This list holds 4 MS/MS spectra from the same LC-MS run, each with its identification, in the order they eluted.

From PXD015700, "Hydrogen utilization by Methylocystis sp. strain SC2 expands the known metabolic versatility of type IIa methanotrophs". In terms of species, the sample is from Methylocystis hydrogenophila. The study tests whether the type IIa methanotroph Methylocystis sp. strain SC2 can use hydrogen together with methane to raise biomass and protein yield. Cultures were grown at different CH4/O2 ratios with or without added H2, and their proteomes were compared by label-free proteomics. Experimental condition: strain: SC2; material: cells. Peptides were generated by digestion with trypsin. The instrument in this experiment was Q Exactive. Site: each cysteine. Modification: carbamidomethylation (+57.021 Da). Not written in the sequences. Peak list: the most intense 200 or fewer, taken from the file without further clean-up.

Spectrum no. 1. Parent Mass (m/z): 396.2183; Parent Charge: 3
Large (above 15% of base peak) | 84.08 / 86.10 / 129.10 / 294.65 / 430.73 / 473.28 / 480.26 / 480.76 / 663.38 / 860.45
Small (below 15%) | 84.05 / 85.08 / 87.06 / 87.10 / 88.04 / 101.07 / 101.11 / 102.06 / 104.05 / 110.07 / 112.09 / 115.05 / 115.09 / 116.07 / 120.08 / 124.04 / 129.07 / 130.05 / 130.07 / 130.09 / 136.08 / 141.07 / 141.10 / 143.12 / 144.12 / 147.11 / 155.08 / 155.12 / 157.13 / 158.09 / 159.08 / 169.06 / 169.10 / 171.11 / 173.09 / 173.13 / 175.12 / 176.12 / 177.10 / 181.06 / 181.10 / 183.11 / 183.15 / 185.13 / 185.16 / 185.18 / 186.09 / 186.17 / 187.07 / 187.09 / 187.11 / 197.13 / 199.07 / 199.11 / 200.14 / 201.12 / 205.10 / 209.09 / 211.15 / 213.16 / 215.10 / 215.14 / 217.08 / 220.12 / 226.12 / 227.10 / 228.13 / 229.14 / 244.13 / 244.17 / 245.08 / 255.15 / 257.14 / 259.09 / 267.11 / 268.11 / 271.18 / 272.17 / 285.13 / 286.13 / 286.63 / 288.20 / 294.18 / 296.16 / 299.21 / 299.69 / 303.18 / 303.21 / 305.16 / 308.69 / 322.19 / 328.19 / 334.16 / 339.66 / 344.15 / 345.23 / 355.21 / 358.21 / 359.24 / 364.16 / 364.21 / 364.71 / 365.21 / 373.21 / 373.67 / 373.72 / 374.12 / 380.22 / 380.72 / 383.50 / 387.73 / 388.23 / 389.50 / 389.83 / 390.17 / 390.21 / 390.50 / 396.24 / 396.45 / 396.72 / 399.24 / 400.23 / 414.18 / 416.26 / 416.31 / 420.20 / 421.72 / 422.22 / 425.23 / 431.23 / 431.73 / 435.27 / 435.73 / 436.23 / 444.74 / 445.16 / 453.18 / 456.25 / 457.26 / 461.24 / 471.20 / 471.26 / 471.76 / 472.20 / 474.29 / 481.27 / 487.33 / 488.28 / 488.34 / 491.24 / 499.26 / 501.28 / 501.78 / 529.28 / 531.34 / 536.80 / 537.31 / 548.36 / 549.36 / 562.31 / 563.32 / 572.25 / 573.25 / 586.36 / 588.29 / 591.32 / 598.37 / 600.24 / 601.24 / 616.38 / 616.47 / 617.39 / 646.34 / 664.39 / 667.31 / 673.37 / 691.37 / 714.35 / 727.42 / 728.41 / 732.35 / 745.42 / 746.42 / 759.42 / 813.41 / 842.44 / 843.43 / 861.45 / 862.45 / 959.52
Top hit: GGLVDEEALRK
Assignment confidence: confident
Chemical formula: C50H87N15O18; Calculated monoisotopic mass: 1185.6354 Da; Explained intensity: 61%
What each peak is: 84.05 imm. E-H2O, 84.08 imm. K-NH3, 85.08 imm. K-NH3 M+1, 86.10 imm. L/I, 87.06 a2, 87.10 imm. L/I M+1, 88.04 imm. D, 101.11 imm. K, 102.06 imm. E, 112.09 imm. R-NH3, 115.05 b2, 129.10 y1-H2O, 130.09 y1-NH3, 143.12 internal GL-CO, 144.12 internal GL-CO M+1, 147.11 y1, 157.13 internal AL-CO, 171.11 internal GL, 185.13 internal AL, 185.16 internal LV-CO, 186.17 internal LV-CO M+1, 187.11 internal VD-CO, 200.14 a3, 213.16 internal LV, 215.10 internal VD, 217.08 internal DE-CO, 228.13 b3, 229.14 b3 M+1, 244.17 y4²⁺, 245.08 internal DE, 259.09 internal EE, 299.69 y5-H2O²⁺, 303.21 y2, 308.69 y5²⁺, 328.19 internal LVD, 344.15 internal VDE, 358.21 y9³⁺, 364.21 y6-H2O²⁺, 364.71 y6-H2O²⁺ M+1, 365.21 y6-H2O²⁺ M+2, 373.21 y6²⁺, 373.72 y6²⁺ M+1, 374.12 internal DEE, 390.21 precursor-H2O³⁺, 421.72 y7-H2O²⁺, 422.22 y7-H2O²⁺ M+1, 430.73 y7²⁺, 431.23 y7²⁺ M+1, 431.73 y7²⁺ M+2, 445.16 internal DEEA, 471.26 y8-H2O²⁺, 471.76 y8-H2O²⁺ M+1, 480.26 y8²⁺, 480.76 y8²⁺ M+1, 481.27 y8²⁺ M+2, 487.33 y4, 488.34 y4 M+1, 536.80 y9²⁺, 598.37 y5-H2O, 616.38 y5, 727.42 y6-H2O, 745.42 y6, 746.42 y6 M+1, 842.44 y7-H2O, 860.45 y7, 861.45 y7 M+1, 862.45 y7 M+2, 959.52 y8

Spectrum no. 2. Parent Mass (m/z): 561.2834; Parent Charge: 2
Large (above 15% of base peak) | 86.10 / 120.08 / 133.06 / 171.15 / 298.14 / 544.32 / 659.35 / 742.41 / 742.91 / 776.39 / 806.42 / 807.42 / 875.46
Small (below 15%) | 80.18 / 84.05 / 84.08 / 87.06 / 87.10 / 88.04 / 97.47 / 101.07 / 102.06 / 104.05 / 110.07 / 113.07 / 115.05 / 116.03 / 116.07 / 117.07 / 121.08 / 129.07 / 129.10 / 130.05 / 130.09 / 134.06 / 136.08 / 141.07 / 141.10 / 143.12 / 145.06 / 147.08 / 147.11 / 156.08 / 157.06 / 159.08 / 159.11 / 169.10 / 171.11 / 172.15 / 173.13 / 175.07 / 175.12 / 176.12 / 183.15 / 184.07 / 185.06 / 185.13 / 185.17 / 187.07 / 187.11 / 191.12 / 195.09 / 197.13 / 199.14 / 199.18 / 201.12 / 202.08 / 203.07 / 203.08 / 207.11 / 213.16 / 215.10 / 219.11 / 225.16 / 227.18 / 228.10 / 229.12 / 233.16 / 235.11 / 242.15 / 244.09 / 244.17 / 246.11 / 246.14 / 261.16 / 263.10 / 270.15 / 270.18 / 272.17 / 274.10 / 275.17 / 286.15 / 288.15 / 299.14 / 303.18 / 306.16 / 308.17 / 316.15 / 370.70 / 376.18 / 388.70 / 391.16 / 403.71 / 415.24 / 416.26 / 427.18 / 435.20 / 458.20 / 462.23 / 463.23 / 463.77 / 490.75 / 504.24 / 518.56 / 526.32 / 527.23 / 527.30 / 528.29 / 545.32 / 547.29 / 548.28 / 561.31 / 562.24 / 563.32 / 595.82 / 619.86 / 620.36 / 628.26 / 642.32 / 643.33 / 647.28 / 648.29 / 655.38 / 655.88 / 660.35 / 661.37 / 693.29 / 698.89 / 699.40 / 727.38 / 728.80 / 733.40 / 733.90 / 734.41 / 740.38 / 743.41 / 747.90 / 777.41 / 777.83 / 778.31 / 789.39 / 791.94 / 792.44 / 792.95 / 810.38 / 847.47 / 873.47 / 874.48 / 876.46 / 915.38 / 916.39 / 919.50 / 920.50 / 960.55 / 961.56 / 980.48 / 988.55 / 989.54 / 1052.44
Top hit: DSLFDQLQR
Assignment confidence: confident
Chemical formula: C48H76N14O17; Calculated monoisotopic mass: 1120.5513 Da; Explained intensity: 51%
What each peak is: 84.05 imm. Q-NH3, 86.10 imm. L/I, 87.10 imm. L/I M+1, 88.04 a1, 101.07 imm. Q, 120.08 imm. F, 121.08 imm. F M+1, 173.13 internal SL-CO, 175.07 a2, 175.12 y1, 176.12 y1 M+1, 185.06 b2-H2O, 201.12 internal SL, 203.07 b2, 233.16 internal LF-CO, 235.11 internal FD-CO, 242.15 internal QL, 244.09 internal DQ, 261.16 internal LF, 263.10 internal FD, 286.15 y2-NH3, 288.15 a3, 298.14 b3-H2O, 299.14 b3-H2O M+1, 303.18 y2, 316.15 b3, 376.18 internal LFD, 391.16 internal FDQ, 403.71 y6²⁺, 416.26 y3, 504.24 internal LFDQ, 527.30 y4-NH3, 544.32 y4, 642.32 y5-NH3, 643.33 y5-NH3 M+1, 659.35 y5, 660.35 y5 M+1, 789.39 y6-NH3, 806.42 y6, 807.42 y6 M+1, 919.50 y7, 920.50 y7 M+1
Probable co-eluting peptide: SGELGDMPAMMAHHMPDEMR, charge 4, m/z 561.48; its peaks: 145.06 b2, 274.10 b3, 306.16 y2, 435.20 y3, 647.28 y5, 915.38 y7, 1052.44 y8

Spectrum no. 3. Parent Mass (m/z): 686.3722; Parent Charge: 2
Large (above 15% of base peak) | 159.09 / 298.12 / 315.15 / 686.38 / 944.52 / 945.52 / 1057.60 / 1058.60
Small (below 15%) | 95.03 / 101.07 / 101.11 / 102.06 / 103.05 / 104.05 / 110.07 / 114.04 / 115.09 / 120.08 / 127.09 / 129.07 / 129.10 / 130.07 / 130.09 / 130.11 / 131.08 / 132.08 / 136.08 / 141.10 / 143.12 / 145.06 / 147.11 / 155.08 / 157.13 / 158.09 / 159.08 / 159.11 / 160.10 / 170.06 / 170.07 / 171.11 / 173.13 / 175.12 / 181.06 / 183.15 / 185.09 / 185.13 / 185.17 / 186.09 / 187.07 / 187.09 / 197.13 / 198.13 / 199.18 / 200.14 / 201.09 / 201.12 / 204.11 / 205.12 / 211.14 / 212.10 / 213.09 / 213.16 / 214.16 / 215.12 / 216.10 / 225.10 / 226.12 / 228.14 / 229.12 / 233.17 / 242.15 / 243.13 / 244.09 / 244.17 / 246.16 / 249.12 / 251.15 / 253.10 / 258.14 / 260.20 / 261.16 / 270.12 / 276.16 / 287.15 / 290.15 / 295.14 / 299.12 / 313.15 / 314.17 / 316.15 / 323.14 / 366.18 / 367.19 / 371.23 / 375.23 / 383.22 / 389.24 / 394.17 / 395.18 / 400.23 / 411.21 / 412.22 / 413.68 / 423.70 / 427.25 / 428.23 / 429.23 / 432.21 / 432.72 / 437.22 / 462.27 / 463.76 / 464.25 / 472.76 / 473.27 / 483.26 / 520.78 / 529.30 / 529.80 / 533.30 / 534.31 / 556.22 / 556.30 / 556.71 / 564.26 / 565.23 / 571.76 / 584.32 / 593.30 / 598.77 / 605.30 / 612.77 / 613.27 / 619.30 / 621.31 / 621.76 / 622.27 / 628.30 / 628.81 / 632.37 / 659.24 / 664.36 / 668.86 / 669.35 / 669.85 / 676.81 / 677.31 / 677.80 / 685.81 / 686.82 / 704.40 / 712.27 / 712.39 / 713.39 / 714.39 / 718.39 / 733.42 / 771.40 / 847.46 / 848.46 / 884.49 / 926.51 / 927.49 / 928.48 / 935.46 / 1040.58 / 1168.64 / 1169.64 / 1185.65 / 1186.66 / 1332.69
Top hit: WQLPNTVASVTR
Assignment confidence: confident
Chemical formula: C61H98N18O18; Calculated monoisotopic mass: 1370.7306 Da; Explained intensity: 65%
What each peak is: 101.07 imm. Q, 143.12 internal VA-CO, 158.09 y1-NH3, 159.09 imm. W, 160.10 imm. W M+1, 171.11 internal VA, 173.13 internal TV-CO, 175.12 y1, 183.15 internal LP-CO, 201.12 internal TV, 211.14 internal LP, 212.10 internal PN, 214.16 internal QL-CO, 216.10 internal NT, 242.15 internal QL, 258.14 internal VAS, 287.15 a2, 295.14 internal PNT-H2O, 298.12 b2-NH3, 299.12 b2-NH3 M+1, 313.15 internal PNT, 315.15 b2, 316.15 b2 M+1, 375.23 y3, 412.22 internal PNTV, 428.23 b3, 429.23 b3 M+1, 462.27 y4, 463.76 y9-H2O²⁺, 464.25 y9-NH3²⁺, 472.76 y9²⁺, 473.27 y9²⁺ M+1, 483.26 internal PNTVA, 520.78 y10-NH3²⁺, 529.30 y10²⁺, 529.80 y10²⁺ M+1, 533.30 y5, 584.32 y11-H2O²⁺, 621.31 b5-H2O, 632.37 y6, 733.42 y7, 847.46 y8, 848.46 y8 M+1, 926.51 y9-H2O, 927.49 y9-NH3, 944.52 y9, 945.52 y9 M+1, 1040.58 y10-NH3, 1057.60 y10, 1058.60 y10 M+1, 1168.64 y11-NH3, 1169.64 y11-NH3 M+1, 1185.65 y11, 1186.66 y11 M+1

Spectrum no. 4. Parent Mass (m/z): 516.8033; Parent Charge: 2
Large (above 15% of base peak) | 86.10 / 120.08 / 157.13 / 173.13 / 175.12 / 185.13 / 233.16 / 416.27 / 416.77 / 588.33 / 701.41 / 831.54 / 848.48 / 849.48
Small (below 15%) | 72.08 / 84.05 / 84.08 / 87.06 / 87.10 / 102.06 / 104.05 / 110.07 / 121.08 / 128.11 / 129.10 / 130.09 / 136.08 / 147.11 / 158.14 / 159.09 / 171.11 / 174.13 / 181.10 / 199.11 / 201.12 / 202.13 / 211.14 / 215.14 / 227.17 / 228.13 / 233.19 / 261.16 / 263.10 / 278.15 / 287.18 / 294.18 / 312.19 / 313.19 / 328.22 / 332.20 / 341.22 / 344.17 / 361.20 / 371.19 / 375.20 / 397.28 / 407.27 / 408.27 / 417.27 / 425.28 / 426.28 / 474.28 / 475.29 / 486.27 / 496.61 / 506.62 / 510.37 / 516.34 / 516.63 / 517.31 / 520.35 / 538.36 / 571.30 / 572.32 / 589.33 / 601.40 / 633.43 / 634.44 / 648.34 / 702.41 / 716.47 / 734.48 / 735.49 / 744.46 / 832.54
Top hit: AIFLNLWR
Assignment confidence: confident
Chemical formula: C51H77N13O10; Calculated monoisotopic mass: 1031.5916 Da; Explained intensity: 62%
What each peak is: 86.10 imm. L/I, 87.06 imm. N, 87.10 imm. L/I M+1, 120.08 imm. F, 121.08 imm. F M+1, 157.13 a2, 158.14 a2 M+1, 159.09 imm. W, 175.12 y1, 185.13 b2, 228.13 internal LN, 233.16 internal IF-CO, 261.16 internal IF, 332.20 b3, 341.22 internal LNL, 344.17 y2-NH3, 361.20 y2, 375.20 internal FLN, 474.28 y3, 475.29 y3 M+1, 571.30 y4-NH3, 588.33 y4, 589.33 y4 M+1, 701.41 y5, 702.41 y5 M+1, 848.48 y6, 849.48 y6 M+1
Probable co-eluting peptide: SIPTLIIFK, charge 2, m/z 516.33; its peaks: 147.11 y1, 201.12 b2, 294.18 y2, 407.27 y3, 520.35 y4, 633.43 y5, 734.48 y6